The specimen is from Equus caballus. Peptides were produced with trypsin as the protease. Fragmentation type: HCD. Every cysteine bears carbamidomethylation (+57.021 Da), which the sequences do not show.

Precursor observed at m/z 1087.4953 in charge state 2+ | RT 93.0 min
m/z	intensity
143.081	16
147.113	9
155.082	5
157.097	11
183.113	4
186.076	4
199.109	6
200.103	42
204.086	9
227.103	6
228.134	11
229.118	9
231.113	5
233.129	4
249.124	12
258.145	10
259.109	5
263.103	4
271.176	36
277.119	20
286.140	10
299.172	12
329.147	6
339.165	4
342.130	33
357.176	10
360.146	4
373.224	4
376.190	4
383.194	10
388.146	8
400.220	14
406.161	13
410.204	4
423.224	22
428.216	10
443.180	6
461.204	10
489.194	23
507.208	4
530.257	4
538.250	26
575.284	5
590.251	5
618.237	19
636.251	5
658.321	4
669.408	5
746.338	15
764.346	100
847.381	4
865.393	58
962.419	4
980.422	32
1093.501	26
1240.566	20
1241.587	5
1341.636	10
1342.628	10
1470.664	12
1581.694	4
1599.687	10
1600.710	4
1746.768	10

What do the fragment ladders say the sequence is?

The precursor appears at m/z 1087.4953 with charge 2+; its neutral mass is 2172.976 Da.

We read the y series from the C-terminus, starting from water plus a proton (19.018):
y1 147.113: +128.095 = K
y3 423.224: +276.111 = possibly E + F
y4 538.250: +115.026 = D
y6 764.346: +226.096 = possibly E + P
y7 865.393: +101.047 = T
y8 980.422: +115.029 = D
y9 1093.501: +113.079 = L/I
y10 1240.566: +147.065 = F
y12 1470.664: +230.098 = possibly E + T, or M + V
y14 1746.768: +276.104 = possibly E + F
Intact peptide (MH+) less the final y ion: 427.22 = an unread stretch

b series, read from the N-terminus, beginning at a proton (1.007):
b2 143.081: +142.074 = tentatively A + A
b3 200.103: +57.022 = G
b4 299.172: +99.069 = V
b5 428.216: +129.044 = E
b6 575.284: +147.068 = F

Between the cleavages of b 575.284 and y 1470.664, by the precursor mass: 129.04 = E

These singly charged ions give only part of the sequence: [142.074 Da]GVEFE[230.098 Da]FLDT[226.096 Da]D[276.111 Da]K. I and L are not distinguished.

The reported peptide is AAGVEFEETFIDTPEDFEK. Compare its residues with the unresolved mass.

AA accounts for the 142.074 gap (calc. 142.074).
ET accounts for the 230.098 gap (calc. 230.090).
PE accounts for the 226.096 gap (calc. 226.095).
FE accounts for the 276.111 gap (calc. 276.111).
The peptide's calculated mass is 2172.974 Da.

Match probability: 99%
Fragment matches: 147.113: y1; 423.224: y3; 538.250: y4; 764.346: y6; 865.393: y7; 980.422: y8; 1093.501: y9; 1240.566: y10; 1470.664: y12; 1746.768: y14; 143.081: b2; 200.103: b3; 299.172: b4; 428.216: b5; 575.284: b6; 258.145: y2-H2O; 746.338: y6-H2O; 847.381: y7-H2O; 962.419: y8-H2O; 1581.694: y13-H2O; 410.204: b5-H2O; 271.176: a4; 400.220: a5; 157.097: int(GV); 199.109: int(TP); 227.103: int(PE); 228.134: int(AGV); 229.118: int(VE); 231.113: int(TF-H2O); 249.124: int(TF); 259.109: int(EF-H2O); 263.103: int(DF); 277.119: int(EF); 286.140: int(GVE); 342.130: int(PED); 357.176: int(AGVE); 376.190: int(VEF); 406.161: int(EFE); 443.180: int(DTPE); 489.194: int(PEDF); 507.208: int(FEET); 618.237: int(PEDFE)